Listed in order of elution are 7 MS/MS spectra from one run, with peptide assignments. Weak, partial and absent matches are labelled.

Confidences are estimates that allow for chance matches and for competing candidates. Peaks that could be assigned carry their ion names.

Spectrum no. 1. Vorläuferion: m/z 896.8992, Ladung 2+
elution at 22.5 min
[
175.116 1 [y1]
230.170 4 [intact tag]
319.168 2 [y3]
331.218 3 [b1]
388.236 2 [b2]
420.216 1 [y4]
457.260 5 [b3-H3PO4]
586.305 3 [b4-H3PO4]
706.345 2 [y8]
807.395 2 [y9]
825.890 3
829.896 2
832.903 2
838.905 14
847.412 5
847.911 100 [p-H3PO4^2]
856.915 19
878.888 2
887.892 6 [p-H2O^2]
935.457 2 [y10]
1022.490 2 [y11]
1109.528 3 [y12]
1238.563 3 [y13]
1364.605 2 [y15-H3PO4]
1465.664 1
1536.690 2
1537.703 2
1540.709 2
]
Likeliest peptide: (tmt)-TGS(ph)ESSQTGASATSGR (99%)

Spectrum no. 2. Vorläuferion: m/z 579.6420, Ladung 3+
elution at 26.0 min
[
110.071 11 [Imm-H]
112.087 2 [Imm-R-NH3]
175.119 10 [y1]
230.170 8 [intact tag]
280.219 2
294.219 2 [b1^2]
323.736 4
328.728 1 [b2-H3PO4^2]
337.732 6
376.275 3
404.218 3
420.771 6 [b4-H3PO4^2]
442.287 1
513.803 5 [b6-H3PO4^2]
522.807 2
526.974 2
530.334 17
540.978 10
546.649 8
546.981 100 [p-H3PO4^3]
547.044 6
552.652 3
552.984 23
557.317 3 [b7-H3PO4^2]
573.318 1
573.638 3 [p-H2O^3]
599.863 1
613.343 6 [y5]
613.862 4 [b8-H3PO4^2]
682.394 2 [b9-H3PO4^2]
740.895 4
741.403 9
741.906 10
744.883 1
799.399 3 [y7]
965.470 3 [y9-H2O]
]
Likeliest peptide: (tmt)-K(tmt)S(ph)PSADSIHTR (60%); or (tmt)-K(tmt)SPS(ph)ADSIHTR (35%)
The doubt is over which residue is modified.

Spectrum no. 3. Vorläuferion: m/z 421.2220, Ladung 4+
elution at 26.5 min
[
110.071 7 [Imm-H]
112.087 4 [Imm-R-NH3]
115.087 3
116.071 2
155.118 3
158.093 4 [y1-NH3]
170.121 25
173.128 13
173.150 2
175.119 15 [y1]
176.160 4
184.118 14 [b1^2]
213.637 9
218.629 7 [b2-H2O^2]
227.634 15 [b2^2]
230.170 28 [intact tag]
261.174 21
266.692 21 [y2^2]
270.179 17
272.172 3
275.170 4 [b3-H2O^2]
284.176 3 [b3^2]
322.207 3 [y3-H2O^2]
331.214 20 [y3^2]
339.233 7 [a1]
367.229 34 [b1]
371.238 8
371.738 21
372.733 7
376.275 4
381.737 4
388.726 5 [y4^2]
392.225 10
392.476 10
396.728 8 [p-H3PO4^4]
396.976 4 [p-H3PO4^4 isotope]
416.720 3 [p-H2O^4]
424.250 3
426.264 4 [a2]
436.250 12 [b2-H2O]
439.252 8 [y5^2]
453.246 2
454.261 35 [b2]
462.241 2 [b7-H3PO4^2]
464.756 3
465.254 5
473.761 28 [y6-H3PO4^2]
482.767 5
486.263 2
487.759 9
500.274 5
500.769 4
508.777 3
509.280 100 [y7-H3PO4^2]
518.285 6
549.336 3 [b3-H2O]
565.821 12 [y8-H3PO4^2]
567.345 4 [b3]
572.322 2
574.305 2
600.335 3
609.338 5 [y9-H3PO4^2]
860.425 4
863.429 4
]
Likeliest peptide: (tmt)-HSLAS(ph)TDEK(tmt)R (90%); or (tmt)-HSLAST(ph)DEK(tmt)R (5%)
The doubt is over which residue is modified.

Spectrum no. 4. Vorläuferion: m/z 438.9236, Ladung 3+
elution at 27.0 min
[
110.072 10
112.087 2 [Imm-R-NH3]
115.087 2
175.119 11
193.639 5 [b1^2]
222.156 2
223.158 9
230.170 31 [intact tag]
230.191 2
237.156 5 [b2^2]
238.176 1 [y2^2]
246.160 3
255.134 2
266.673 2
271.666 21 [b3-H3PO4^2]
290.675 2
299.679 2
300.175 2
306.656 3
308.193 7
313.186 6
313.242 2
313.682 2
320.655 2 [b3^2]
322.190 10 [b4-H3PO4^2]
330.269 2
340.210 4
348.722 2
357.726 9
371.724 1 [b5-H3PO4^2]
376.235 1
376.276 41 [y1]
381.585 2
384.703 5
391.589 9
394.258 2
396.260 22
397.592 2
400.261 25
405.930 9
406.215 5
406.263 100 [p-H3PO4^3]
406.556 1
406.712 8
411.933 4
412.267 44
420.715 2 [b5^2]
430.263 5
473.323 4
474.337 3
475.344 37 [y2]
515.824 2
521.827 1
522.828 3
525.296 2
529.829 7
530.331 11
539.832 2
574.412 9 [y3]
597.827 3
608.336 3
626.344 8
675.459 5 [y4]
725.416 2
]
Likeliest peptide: (tmt)-RSS(ph)TVVK(tmt) (85%); or (tmt)-RS(ph)STVVK(tmt) (10%)
The doubt is over which residue is modified.

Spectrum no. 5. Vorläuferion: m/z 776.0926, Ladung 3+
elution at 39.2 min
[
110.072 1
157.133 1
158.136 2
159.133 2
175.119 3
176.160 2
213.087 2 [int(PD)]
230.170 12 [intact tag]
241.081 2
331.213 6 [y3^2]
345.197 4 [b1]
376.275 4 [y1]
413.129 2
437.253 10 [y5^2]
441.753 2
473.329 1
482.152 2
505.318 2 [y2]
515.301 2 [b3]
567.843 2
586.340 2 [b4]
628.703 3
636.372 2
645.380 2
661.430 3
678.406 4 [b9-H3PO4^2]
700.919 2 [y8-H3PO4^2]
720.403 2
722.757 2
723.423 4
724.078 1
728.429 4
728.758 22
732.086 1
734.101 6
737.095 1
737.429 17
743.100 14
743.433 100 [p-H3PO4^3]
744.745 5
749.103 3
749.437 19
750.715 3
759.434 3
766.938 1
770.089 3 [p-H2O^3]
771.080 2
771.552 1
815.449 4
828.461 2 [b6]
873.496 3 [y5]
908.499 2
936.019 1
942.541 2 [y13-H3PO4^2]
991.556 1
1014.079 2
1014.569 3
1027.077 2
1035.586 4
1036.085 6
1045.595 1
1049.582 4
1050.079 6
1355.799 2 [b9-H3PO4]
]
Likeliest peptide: (tmt)-DGLALEK(tmt)TS(ph)PDREK(tmt) (90%); or (tmt)-DGLALEK(tmt)T(ph)SPDREK(tmt) (10%)
The doubt is over which residue is modified.

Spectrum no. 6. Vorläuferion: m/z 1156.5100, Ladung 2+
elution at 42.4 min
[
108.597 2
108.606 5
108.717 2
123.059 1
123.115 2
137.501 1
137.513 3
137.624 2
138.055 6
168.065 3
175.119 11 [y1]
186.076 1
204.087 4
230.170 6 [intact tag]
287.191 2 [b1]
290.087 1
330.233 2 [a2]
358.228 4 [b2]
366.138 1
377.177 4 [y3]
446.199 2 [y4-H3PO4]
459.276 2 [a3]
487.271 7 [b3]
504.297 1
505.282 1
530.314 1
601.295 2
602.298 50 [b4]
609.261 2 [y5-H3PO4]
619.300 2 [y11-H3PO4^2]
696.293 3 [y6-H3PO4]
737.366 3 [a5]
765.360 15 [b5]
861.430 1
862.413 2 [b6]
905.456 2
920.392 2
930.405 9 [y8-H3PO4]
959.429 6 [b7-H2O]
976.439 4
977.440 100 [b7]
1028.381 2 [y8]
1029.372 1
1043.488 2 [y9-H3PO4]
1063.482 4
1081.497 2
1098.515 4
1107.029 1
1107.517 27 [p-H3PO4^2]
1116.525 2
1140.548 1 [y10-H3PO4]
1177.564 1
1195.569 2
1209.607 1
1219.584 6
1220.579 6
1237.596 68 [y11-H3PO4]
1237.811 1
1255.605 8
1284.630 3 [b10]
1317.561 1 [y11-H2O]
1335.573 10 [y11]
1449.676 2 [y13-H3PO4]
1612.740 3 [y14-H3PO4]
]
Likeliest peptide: (tmt)-GAEDYPDPPLPHSYS(ph)SDR (90%)

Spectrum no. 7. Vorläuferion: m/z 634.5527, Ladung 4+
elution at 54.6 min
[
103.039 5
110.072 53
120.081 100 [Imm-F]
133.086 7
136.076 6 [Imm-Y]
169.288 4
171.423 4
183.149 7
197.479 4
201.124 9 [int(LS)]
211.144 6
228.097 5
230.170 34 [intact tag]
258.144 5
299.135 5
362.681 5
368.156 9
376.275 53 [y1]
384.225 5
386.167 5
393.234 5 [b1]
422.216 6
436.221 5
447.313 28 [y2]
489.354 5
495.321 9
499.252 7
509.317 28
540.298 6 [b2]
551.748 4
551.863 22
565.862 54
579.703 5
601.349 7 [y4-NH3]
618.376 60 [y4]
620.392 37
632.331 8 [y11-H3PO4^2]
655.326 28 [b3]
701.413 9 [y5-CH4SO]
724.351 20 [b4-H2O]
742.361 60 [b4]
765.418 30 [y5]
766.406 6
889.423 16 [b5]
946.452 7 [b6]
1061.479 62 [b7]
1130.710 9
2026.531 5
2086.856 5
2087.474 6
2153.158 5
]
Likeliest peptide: (tmt)-YFDSFGDLSS(ph)ASAIM(ox)GNAK(tmt) (45%); or (tmt)-YFDSFGDLSSAS(ph)AIM(ox)GNAK(tmt) (30%); or (tmt)-YFDSFGDLS(ph)SASAIM(ox)GNAK(tmt) (25%)
The doubt is over which residue is modified.

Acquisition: The sample was obtained from Mus musculus. Experimental condition: material: liver; extract: phosphopeptides (IMAC enrichment). Enzyme: trypsin. Instrument and fragmentation method: Q Exactive Plus, HCD.